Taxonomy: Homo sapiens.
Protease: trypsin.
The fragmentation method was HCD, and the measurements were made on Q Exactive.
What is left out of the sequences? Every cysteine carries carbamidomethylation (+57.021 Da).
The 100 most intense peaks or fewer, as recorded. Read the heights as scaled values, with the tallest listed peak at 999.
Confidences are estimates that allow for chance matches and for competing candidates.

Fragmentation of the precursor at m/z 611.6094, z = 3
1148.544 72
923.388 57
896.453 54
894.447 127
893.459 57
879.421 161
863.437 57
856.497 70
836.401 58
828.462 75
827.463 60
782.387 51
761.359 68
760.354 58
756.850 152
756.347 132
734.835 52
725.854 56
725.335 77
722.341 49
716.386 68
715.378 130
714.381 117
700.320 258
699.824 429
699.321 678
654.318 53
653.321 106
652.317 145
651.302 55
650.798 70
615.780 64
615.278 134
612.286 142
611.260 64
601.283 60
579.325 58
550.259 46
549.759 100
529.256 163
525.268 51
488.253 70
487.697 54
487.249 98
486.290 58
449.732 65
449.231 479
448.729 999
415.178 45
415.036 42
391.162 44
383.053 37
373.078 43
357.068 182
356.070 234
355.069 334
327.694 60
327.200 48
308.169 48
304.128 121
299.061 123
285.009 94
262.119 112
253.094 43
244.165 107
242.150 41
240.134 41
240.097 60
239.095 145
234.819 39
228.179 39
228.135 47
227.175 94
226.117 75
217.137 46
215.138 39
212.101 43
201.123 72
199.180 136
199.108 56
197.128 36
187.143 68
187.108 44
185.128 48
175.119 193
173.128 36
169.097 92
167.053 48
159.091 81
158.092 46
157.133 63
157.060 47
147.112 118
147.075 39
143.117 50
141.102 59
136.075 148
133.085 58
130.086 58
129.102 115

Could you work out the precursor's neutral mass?
Neutral mass = 3 × (m/z − 1.00728) = 1831.806 Da.

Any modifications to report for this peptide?
Nope.

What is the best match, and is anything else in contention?
SSFNPAMSDPNRPPCR (almost certain)

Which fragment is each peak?
175.12  y1
529.26  y4
896.45  y7
448.73  y7++
549.76  y9++
615.28  y10++
650.80  y11++
699.32  y12++
756.35  y13++
158.09  y1-NH3
415.18  y3-NH3
879.42  y7-NH3
157.06  b2-H2O
304.13  b3-H2O
147.08  a2
722.34  internal PNRPPC
449.23  y7++ 13C
449.73  y7++ 13C2
550.26  y9++ 13C
615.78  y10++ 13C
651.30  y11++ 13C
699.82  y12++ 13C
700.32  y12++ 13C2
756.85  y13++ 13C